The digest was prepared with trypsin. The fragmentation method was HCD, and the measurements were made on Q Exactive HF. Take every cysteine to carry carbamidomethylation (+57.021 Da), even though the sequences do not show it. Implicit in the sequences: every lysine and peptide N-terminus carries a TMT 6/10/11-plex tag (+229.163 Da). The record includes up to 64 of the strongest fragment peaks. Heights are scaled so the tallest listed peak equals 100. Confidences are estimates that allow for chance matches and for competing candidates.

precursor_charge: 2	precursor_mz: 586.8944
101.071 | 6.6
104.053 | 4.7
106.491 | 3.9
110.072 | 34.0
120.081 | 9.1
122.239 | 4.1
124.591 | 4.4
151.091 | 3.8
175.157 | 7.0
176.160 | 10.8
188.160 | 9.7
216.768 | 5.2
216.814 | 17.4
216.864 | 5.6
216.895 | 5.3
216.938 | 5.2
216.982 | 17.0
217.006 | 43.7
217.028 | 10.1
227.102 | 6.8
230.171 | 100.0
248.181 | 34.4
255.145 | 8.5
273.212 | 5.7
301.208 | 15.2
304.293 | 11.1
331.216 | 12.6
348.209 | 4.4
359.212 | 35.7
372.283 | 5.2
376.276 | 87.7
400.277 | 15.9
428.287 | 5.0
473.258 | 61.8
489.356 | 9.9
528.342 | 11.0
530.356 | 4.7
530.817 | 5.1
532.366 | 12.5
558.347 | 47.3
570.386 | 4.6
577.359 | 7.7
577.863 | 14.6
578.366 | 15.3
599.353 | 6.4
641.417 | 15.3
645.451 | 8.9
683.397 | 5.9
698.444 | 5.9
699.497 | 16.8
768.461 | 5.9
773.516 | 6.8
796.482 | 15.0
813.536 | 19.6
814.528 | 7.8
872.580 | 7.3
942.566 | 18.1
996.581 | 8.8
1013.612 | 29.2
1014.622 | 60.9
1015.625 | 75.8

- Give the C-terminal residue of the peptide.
  Lysine [K].

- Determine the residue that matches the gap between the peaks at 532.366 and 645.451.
  Delta = 113.085; match: leucine or isoleucine (L/I) (residue mass 113.084).

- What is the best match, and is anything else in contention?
  AVQIGVK 0.99

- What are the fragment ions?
  101.071 = immonium Q, 230.171 = cleaved tag, 273.212 = a1, 301.208 = b1, 372.283 = a2, 376.276 = y1, 400.277 = b2, 528.342 = b3, 532.366 = y3, 641.417 = b4, 645.451 = y4, 698.444 = b5, 773.516 = y5, 872.580 = y6

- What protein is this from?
  Deoxyribonuclease TATDN1 (Tatdn1, A0A8I6AHP3), residues 39 to 45; it is shared, with other genes numbering 1.

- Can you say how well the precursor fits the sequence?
  m/z (calc) = 586.8920; error = +4.1 ppm.

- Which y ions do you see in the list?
  y1, y3, y4, y5 and y6.

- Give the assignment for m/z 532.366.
  Assignment for m/z 532.366: y3, i.e. the last 3 residues (GVK), charge 1+.